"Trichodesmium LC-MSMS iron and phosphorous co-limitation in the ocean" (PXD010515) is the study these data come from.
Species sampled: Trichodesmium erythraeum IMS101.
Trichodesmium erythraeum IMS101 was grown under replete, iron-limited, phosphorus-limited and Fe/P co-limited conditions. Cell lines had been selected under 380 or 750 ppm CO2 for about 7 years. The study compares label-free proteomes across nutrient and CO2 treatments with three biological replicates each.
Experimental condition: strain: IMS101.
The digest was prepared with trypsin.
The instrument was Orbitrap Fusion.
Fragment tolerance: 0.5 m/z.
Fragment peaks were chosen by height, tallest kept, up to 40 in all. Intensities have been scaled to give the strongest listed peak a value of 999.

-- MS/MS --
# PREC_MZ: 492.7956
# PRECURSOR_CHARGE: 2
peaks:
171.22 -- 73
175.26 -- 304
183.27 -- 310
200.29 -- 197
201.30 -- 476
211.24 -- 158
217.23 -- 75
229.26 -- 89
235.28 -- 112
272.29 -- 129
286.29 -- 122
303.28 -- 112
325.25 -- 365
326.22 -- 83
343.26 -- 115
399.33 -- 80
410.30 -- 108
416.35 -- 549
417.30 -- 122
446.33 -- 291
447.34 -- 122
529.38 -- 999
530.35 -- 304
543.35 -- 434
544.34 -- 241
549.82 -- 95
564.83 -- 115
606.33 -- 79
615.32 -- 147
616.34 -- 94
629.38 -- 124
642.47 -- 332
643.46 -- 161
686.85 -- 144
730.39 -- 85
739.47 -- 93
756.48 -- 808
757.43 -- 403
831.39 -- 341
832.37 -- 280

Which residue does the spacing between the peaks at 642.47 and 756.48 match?
Observed 114.01, residue mass 114.04, matched to asparagine (N).

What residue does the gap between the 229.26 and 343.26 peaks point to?
Measured gap 114.00 versus residue mass 114.04: a match to asparagine (N).

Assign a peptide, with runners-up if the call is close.
EVNIILQR
Probability: 99%

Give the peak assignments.
175.26 -> y1, 303.28 -> y2, 416.35 -> y3, 529.38 -> y4, 642.47 -> y5, 756.48 -> y6, 229.26 -> b2, 343.26 -> b3, 399.33 -> y3-NH3, 739.47 -> y6-NH3, 211.24 -> b2-H2O, 325.25 -> b3-H2O, 201.30 -> a2, 417.30 -> y3 M+1, 530.35 -> y4 M+1, 643.46 -> y5 M+1, 757.43 -> y6 M+1

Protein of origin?
Diaminopimelate decarboxylase (lysA, Q112C4), residues 444 to 451.

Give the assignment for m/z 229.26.
The ion observed at m/z 229.26 is b2. It represents the first 2 residues (EV), charge 1+.